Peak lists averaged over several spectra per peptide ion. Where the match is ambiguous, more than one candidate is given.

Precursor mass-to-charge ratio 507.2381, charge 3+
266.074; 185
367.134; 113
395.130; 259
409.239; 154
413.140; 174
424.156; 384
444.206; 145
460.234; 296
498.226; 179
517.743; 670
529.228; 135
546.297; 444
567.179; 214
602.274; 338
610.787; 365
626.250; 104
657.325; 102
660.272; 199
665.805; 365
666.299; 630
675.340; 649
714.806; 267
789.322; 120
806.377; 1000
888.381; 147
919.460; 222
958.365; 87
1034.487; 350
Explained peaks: y3 +YVK (409.24), y4 +H (546.30), y5 +E (675.34), y6 +M (806.38), y7 +L (919.46), y7^2 (460.23), y8 +D (1034.49), y8^2 (517.74), y9^2 +W (610.79), y5-H2O (657.33), y9-NH3^2 (602.27), y10-H2O^2 (665.81), y10-NH3^2 (666.30), EHYV internal (529.23)
Shortlist:
- GNQWDLMEHYVK - high
Calculated monoisotopic mass: 1518.6925 Da
Stretches of unproven order: G1-Q3, Y10-K12

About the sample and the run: The sample analysed here came from Zea mays. Fragmentation: CID.